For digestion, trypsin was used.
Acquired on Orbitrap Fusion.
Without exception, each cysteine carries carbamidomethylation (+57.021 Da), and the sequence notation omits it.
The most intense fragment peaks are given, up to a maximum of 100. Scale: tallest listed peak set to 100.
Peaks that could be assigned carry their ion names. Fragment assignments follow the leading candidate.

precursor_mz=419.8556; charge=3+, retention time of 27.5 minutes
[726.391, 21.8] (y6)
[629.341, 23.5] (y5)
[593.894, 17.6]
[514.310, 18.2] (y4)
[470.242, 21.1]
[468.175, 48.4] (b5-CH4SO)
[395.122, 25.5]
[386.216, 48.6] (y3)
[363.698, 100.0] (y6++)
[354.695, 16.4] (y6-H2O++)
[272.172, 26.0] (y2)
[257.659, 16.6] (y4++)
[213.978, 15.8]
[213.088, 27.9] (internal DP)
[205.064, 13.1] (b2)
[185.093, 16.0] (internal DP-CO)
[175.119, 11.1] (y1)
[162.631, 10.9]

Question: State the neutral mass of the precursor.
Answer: Neutral mass: 1256.545 Da; formula: (m/z − 1.00728) × 3.

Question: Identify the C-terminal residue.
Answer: Arginine, symbol R.

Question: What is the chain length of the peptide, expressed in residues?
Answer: It contains 11 residues.

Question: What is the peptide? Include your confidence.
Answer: M[Oxidation]GDPDPDKNPR 0.99

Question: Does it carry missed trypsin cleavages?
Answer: Cleavage was missed after K8, for a total of 1.

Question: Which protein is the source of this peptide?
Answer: Probable transcriptional regulatory protein SPO1072 (SPO1072, Q5LUI2, Ruegeria pomeroyi), residues 38 to 48.

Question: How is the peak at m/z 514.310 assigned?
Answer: The ion observed at m/z 514.310 is y4. It represents the last 4 residues (KNPR), charge 1+.